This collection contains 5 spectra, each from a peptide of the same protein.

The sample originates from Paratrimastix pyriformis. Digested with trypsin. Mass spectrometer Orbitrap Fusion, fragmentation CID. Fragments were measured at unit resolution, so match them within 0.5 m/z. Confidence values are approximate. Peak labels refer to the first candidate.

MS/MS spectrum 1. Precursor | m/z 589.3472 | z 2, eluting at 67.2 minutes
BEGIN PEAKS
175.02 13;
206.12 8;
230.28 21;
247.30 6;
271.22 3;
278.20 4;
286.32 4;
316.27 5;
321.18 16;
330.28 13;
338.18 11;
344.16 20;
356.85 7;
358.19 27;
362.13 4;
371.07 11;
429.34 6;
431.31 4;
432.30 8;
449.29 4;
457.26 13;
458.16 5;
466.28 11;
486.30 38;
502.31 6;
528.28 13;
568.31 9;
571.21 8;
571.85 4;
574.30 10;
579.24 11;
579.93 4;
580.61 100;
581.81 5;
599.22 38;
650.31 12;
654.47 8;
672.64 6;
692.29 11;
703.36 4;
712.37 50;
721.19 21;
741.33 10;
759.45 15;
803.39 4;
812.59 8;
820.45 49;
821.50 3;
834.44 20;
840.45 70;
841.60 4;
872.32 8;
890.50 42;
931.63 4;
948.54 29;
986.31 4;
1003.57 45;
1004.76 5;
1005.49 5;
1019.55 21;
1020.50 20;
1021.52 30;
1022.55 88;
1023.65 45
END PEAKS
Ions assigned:
y1 175.02
y2 338.18
y3 466.28
y4 579.24
y5 692.29
y6 820.45
b1 358.19
b2 486.30
b3 599.22
b4 712.37
b5 840.45
b6 1003.57
y2-NH3 321.18
y6-NH3 803.39
a1 330.28
precursor-H2O^2 580.61
y6 isotope 821.50
b5 isotope 841.60
b6 isotope 1004.76
Rank 1: [TMT6plex]-QQILQYR (99%)

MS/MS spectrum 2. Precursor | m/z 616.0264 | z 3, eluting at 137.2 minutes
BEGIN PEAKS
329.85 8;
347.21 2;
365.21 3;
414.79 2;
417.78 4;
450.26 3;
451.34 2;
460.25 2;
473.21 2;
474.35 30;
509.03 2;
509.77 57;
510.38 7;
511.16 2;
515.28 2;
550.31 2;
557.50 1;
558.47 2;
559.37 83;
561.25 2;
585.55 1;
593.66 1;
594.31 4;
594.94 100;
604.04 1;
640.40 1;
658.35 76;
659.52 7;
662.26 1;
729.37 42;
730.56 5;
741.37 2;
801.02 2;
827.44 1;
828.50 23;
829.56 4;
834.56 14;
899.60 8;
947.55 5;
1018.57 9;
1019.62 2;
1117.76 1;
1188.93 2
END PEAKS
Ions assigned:
y3 347.21
y4 460.25
y5 561.25
y6 658.35
y6^2 329.85
y7 729.37
y7^2 365.21
y8 828.50
y9 899.60
y9^2 450.26
b3 515.28
b6 834.56
b7 947.55
b7^2 474.35
b8 1018.57
b8^2 509.77
b9^2 559.37
b10^2 594.94
b9-H2O^2 550.31
b13-H2O^2 741.37
y6 isotope 659.52
y7 isotope 730.56
y8 isotope 829.56
b8 isotope 1019.62
Rank 1: [TMT6plex]-TALFDGLAVAPTLTAR (99%)

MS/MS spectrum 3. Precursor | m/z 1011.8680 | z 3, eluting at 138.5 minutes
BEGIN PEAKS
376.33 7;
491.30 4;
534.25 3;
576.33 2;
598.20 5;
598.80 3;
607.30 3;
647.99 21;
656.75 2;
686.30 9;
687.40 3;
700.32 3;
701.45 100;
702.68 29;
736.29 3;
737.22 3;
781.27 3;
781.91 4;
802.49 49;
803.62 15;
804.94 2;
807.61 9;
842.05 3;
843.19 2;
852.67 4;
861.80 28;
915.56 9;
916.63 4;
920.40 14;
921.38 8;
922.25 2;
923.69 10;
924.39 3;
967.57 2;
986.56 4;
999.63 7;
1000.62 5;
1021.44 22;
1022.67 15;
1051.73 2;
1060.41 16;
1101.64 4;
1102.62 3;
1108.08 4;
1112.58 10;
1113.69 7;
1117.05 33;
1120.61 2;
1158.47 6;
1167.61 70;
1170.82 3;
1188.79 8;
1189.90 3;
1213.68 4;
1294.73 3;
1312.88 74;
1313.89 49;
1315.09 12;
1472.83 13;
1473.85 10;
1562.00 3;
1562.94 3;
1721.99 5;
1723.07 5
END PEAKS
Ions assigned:
y1 376.33
y2 491.30
y4 701.45
y5 802.49
y6 915.56
y7 986.56
y8 1101.64
y9 1188.79
y12 1562.00
y13 1721.99
y13^2 861.80
b5 686.30
b8 999.63
b9 1112.58
b10 1213.68
b11 1312.88
b12 1472.83
b14^2 842.05
b15^2 923.69
b18^2 1060.41
b19^2 1117.05
b11-H2O 1294.73
b5 isotope 687.40
y5 isotope 803.62
y6 isotope 916.63
b8 isotope 1000.62
y8 isotope 1102.62
b9 isotope 1113.69
y9 isotope 1189.90
b11 isotope 1313.89
b12 isotope 1473.85
y12 isotope 1562.94
y13 isotope 1723.07
Rank 1: [TMT6plex]-SGPTNPSEITVC[Carbamidomethyl]PLYSDALTPLDK[TMT6plex] (99%)

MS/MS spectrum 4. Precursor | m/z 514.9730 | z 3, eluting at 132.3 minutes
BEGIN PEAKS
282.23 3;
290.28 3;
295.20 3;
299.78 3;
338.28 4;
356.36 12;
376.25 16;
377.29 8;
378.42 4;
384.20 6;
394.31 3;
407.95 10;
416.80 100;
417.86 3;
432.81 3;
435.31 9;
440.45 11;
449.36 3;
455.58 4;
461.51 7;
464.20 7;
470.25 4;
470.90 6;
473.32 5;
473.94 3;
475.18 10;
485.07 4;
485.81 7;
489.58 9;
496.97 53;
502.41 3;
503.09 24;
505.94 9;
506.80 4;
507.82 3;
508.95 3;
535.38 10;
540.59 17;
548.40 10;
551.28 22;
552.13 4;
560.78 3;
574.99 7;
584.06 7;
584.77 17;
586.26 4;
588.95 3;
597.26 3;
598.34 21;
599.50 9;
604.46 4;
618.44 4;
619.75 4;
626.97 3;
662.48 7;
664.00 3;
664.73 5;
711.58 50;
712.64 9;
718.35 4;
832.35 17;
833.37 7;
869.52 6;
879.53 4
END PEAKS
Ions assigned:
y2 290.28
y4 464.20
y5 551.28
y8 832.35
y8^2 416.80
y9^2 473.32
b4 598.34
b5 711.58
b5^2 356.36
b7 879.53
b7^2 440.45
b8^2 496.97
b9^2 540.59
y8-H2O^2 407.95
y5 isotope 552.13
b4 isotope 599.50
b5 isotope 712.64
y8 isotope 833.37
Rank 1: [TMT6plex]-IAALLPALSSSDR (99%)

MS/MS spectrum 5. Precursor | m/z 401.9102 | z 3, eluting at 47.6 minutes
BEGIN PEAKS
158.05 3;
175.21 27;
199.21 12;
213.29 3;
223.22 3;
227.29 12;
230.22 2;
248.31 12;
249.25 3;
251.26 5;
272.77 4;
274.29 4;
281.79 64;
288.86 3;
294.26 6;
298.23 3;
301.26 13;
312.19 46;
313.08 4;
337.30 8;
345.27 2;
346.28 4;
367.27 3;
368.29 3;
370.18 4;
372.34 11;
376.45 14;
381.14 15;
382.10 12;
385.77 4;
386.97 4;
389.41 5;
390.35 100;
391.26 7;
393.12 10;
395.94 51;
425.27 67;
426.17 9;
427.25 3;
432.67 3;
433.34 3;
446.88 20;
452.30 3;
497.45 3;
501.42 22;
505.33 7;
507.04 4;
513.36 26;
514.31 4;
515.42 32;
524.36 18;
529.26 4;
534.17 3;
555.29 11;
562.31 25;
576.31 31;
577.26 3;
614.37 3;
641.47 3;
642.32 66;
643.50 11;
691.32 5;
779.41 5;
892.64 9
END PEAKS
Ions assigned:
y1 175.21
y2 312.19
y3 425.27
y4 562.31
y4^2 281.79
y5 691.32
y5^2 346.28
y7^2 452.30
b1 301.26
b3 513.36
b4 642.32
b5 779.41
b5^2 390.35
b6 892.64
b6^2 446.88
b7^2 515.42
y1-NH3 158.05
y5-H2O^2 337.30
b5-H2O^2 381.14
a2 372.34
precursor-H2O^3 395.94
y3 isotope 426.17
b3 isotope 514.31
b4 isotope 643.50
Rank 1: [TMT6plex]-AVLEHLHR (99%)

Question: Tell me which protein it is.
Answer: HECT E3 ubiquitin ligase (PAPYR_11101, A0ABQ8U8Q8).